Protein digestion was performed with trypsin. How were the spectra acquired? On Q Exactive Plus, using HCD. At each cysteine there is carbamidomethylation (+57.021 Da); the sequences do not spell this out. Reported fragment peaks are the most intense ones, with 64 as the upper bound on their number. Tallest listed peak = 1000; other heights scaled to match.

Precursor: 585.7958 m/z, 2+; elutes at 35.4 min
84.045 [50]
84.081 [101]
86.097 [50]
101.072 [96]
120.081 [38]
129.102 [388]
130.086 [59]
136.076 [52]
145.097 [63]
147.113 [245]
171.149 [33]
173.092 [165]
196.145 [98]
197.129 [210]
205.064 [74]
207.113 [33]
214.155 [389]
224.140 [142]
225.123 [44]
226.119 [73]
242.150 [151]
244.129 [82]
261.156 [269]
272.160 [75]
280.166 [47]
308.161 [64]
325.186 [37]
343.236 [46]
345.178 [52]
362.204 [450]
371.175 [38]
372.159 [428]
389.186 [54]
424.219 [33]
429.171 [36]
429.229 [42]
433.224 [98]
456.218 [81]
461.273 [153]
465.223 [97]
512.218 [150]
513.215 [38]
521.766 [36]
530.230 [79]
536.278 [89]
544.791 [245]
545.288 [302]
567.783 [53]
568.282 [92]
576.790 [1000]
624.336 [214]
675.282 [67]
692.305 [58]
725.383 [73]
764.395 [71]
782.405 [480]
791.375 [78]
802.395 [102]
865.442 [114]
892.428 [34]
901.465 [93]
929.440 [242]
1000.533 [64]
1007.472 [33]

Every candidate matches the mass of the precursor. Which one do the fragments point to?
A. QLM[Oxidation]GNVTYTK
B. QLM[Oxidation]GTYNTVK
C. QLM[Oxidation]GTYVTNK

(C)
In terms of matched b and y ions, the counts are 8 for A, 10 for B and 12 for C.

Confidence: 0.99
Assignments:
mz,ion
84.045,imm(Q-NH3)
84.081,imm(K-NH3)
86.097,imm(L/I)
101.072,a1
129.102,y1-H2O
130.086,y1-NH3
136.076,imm(Y)
147.113,y1
205.064,internal M[Oxidation]G
214.155,a2
224.140,b2-H2O
225.123,b2-NH3
242.150,b2
244.129,y2-NH3
261.156,y2
325.186,b3-CH4SO
345.178,y3-NH3
362.204,y3
371.175,b3-H2O
372.159,b3-NH3
389.186,b3
433.224,y8-CH4SO++
456.218,y8-H2O++
461.273,y4
465.223,y8++
521.766,y9++
530.230,b5-NH3
576.790,parent-H2O++
624.336,y5
692.305,b6-H2O
725.383,y6
764.395,y7-H2O
782.405,y7
791.375,b7-H2O
865.442,y8-CH4SO
892.428,b8-H2O
929.440,y8